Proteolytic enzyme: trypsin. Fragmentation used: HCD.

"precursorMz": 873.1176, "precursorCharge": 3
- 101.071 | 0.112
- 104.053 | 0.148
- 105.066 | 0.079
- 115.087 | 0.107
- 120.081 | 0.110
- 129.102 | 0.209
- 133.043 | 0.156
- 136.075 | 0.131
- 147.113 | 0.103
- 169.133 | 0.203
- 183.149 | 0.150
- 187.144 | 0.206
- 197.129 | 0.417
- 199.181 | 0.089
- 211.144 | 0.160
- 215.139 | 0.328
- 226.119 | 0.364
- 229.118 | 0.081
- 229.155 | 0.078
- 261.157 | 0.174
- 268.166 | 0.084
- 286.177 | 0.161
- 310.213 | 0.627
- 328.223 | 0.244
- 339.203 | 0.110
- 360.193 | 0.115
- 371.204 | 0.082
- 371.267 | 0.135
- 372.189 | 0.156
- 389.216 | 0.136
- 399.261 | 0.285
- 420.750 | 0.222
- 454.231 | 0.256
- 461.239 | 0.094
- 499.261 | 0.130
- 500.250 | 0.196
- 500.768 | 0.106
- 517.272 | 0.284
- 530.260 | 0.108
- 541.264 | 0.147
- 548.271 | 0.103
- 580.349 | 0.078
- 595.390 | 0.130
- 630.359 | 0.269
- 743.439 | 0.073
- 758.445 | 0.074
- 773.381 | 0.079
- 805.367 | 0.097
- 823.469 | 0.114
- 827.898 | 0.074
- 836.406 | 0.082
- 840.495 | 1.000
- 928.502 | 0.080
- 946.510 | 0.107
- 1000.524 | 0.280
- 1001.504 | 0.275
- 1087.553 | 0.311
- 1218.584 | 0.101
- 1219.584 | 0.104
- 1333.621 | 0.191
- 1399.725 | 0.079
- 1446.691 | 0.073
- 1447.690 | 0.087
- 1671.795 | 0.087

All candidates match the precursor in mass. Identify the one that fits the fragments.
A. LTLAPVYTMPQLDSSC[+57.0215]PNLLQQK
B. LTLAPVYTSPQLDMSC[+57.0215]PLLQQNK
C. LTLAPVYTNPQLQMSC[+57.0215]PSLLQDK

B, LTLAPVYTSPQLDMSC[+57.0215]PLLQQNK. b and y ions with a match: 12 for A, 23 for B and 6 for C.

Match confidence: confident, 99%
Annotation: 147.113 = y1, 261.157 = y2, 389.216 = y3, 517.272 = y4, 630.359 = y5, 743.439 = y6, 840.495 = y7, 420.750 = y7²⁺, 1000.524 = y8, 500.768 = y8²⁺, 1087.553 = y9, 1218.584 = y10, 1333.621 = y11, 1446.691 = y12, 1671.795 = y14, 836.406 = y14²⁺, 215.139 = b2, 328.223 = b3, 399.261 = b4, 595.390 = b6, 758.445 = b7, 946.510 = b9, 1399.725 = b13, 129.102 = y1-H2O, 371.204 = y3-H2O, 372.189 = y3-NH3, 499.261 = y4-H2O, 500.250 = y4-NH3, 823.469 = y7-NH3, 827.898 = y14-NH3²⁺, 197.129 = b2-H2O, 310.213 = b3-H2O, 928.502 = b9-H2O, 187.144 = a2, 371.267 = a4, 183.149 = PL-CO internal, 211.144 = PL internal, 226.119 = PQ internal, 229.118 = LD internal, 268.166 = APV internal, 286.177 = TLA internal, 339.203 = PQL internal, 360.193 = PVY internal, 454.231 = PQLD internal, 461.239 = PVYT internal, 548.271 = PVYTS internal, 580.349 = PLLQQ internal, 101.071 = immonium Q, 104.053 = immonium M, 133.043 = immonium C(cam), 136.075 = immonium Y, 1219.584 = y10 M+1, 1447.690 = y12 M+1